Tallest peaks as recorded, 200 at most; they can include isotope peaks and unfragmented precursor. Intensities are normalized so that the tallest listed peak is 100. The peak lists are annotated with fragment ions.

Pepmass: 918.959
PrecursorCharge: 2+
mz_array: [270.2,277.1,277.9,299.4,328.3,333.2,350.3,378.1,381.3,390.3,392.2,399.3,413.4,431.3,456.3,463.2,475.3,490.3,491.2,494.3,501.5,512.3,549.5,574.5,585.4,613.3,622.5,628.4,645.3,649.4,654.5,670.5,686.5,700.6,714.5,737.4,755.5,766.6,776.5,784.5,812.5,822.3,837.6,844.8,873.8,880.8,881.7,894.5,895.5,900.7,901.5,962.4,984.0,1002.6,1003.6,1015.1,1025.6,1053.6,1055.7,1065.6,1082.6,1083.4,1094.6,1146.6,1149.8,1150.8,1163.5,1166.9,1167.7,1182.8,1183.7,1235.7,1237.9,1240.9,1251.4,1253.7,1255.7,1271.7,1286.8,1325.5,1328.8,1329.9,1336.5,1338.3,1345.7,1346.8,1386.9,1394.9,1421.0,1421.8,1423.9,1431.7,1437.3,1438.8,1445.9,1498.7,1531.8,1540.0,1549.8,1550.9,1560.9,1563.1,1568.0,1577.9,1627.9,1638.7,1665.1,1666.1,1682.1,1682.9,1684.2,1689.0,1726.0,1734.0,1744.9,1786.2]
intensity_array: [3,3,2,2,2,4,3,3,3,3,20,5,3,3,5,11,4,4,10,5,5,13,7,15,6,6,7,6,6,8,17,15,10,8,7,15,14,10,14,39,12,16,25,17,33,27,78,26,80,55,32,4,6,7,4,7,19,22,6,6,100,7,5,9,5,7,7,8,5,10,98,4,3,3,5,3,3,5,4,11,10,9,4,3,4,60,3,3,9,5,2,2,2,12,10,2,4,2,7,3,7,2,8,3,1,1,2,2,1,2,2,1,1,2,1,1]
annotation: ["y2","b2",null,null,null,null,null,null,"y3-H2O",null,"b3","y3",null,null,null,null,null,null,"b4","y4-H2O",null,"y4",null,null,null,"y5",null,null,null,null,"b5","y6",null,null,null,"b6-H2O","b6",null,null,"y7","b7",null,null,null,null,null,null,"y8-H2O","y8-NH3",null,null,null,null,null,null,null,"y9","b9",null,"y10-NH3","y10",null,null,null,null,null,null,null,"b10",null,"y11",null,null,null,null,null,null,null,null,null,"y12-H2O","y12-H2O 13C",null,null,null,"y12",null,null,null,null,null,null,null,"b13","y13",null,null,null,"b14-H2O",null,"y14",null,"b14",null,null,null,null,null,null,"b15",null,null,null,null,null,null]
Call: LYDVYTGIQNGTLEDK(+8), probability 0.99
Share of listed intensity explained: 51%; Protein: Probable branched-chain-amino-acid aminotransferase (ilvE, P63512); Residues: 333-348; Organism: Staphylococcus aureus; Neutral mass: 1835.903 Da

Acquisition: The sample comes from Staphylococcus aureus subsp. aureus str. Newman. Sample details: strain: Newman; material: cells; medium: chemically defined medium without methionine; treatment: methionine addition after methionine deprivation; dose: 10 mM methionine. The peptides result from digestion with trypsin. Fragments were measured at unit resolution, so match them within 0.5 m/z.